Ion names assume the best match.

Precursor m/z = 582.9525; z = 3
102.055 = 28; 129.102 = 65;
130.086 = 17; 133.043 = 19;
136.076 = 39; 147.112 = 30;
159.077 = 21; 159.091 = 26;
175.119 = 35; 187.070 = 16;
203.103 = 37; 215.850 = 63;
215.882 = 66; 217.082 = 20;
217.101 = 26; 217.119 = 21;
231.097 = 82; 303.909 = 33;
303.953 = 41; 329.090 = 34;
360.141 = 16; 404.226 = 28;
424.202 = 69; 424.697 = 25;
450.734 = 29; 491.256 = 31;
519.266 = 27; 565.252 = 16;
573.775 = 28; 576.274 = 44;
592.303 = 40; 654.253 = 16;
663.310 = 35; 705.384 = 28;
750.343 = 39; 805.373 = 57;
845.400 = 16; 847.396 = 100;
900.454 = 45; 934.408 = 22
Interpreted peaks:
- 175.119: y1
- 404.226: y4
- 576.274: y6
- 663.310: y7
- 750.343: y8
- 847.396: y9
- 424.202: y9++
- 129.102: b2++
- 900.454: b8
- 450.734: b8++
- 102.055: immonium E
- 159.091: immonium W
Leading candidate: KKGAAWEEPSSGN[Deamidated]GTAR
How sure: 0.85
Precursor error: +1.4 ppm
Explained intensity: 38%
Bond coverage: 7 of 16
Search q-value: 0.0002
From protein: Protein RCC2 (Rcc2, Q8BK67)
Protein positions: 4-20
Order not fixed by the main ion series: G3-E8, G12-N13, G14-A16

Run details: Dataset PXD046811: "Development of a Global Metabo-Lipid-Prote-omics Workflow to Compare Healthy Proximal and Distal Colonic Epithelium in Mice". The biological source of the sample is Mus musculus. Sample details: genotype: wild type; health: healthy. Peptides were generated by digestion with trypsin. MS/MS on Q Exactive HF-X, fragmentation by HCD.